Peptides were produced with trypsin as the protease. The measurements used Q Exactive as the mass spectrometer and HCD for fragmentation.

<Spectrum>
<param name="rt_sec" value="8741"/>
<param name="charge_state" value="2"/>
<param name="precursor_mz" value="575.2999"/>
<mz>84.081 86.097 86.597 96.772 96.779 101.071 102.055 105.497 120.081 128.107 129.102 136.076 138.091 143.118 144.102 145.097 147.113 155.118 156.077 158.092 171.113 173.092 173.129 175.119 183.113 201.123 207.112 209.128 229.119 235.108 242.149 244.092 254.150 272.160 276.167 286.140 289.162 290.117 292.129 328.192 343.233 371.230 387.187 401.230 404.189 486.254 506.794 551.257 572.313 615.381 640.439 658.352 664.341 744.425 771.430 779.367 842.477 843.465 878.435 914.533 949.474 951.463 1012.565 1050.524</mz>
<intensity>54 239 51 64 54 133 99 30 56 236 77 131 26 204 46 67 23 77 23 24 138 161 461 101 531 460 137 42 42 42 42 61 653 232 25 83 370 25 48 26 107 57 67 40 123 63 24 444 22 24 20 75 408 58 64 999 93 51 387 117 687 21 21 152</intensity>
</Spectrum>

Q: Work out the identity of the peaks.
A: 86.097 L/I immonium, 120.081 F immonium, 143.118 internal AV-CO, 145.097 internal TA-CO, 158.092 y(1)-NH3, 171.113 internal AV, 173.092 internal TA, 173.129 a(2), 175.119 y(1), 183.113 b(2)-H2O, 201.123 b(2), 229.119 internal DI, 254.150 b(3)-H2O, 272.160 b(3), 286.140 internal AVD, 289.162 y(3), 343.233 a(4), 371.230 b(4), 387.187 internal TAVD, 404.189 y(4), 486.254 b(5), 551.257 y(5), 664.341 y(6), 779.367 y(7), 878.435 y(8), 949.474 y(9), 1050.524 y(10)

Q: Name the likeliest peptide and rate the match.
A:
1) VTAVDIFDGGR - very high, 99%